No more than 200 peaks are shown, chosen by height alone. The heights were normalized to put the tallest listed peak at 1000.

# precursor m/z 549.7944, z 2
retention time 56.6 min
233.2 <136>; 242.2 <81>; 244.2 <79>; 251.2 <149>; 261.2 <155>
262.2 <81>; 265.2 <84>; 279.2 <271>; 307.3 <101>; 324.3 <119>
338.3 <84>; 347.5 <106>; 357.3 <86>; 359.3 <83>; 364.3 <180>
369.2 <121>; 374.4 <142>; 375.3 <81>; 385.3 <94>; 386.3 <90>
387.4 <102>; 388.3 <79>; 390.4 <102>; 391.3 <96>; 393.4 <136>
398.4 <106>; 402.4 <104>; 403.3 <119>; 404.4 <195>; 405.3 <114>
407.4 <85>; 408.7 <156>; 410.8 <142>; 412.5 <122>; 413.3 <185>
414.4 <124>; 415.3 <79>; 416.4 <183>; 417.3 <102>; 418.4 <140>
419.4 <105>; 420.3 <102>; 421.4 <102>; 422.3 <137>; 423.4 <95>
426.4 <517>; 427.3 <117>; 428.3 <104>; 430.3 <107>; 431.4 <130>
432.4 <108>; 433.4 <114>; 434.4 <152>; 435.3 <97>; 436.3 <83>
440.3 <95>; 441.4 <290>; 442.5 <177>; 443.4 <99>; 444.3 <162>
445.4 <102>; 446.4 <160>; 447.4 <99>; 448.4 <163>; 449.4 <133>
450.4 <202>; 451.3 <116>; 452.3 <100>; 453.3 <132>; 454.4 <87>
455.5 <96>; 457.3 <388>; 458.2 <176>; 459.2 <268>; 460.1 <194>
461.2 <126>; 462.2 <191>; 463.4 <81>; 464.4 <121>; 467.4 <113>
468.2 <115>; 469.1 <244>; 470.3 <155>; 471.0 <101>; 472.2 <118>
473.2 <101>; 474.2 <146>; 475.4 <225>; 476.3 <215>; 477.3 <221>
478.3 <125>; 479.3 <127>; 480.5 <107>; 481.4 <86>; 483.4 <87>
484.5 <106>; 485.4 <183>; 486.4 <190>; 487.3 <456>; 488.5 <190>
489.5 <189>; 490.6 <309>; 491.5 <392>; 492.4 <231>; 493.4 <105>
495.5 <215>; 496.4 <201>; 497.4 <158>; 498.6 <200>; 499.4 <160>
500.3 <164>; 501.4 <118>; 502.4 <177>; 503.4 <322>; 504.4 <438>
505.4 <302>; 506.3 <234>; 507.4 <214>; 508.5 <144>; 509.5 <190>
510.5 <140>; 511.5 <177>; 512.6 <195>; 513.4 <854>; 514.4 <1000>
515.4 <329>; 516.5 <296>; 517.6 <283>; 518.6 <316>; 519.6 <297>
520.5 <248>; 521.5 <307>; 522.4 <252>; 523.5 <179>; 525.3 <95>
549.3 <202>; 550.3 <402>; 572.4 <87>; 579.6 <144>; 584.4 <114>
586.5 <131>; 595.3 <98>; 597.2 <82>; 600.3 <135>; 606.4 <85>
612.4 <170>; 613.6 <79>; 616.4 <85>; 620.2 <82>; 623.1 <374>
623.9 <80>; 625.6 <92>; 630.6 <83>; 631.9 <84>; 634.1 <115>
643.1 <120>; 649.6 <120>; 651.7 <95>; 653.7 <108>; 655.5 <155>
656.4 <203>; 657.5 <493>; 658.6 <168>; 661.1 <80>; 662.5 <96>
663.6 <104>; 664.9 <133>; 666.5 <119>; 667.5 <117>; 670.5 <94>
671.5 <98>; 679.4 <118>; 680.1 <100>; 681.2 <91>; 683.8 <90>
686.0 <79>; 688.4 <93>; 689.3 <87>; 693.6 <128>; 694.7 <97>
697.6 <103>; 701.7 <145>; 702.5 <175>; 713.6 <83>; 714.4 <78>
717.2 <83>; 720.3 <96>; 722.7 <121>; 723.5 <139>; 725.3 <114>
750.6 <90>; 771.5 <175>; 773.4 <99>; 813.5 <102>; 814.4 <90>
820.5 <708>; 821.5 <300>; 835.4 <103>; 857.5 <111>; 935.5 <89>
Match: YDYGLILNK
Conf.: probable
Could also be: none
Modifications: none; Bond coverage: 5 of 8; Observed mass: 1097.574 Da; Order not fixed by the main ion series: Y1-D2, G4-L5, N8-K9
Peak assignments: y2 +NK 261.2 | y3 +L 374.4 | y4 +I 487.3 | y6 +GL 657.5 | y7 +Y 820.5 | b2 +YD 279.2 | b6 725.3 | y8 or b8-NH3 935.5 | y6+i 658.6 | y7+i 821.5

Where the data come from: Source species: Drosophila melanogaster. Recorded for this sample: material: brain (adult neurons); genotype: elavGS-driven polyGR (90-100 repeats) with GSTAP tag; treatment: bait: polyGR; extract: tandem affinity purification (GSTAP). Proteolysis: trypsin. Which instrument and fragmentation? LTQ Orbitrap Velos and CID. Fragment tolerance: 0.5 m/z.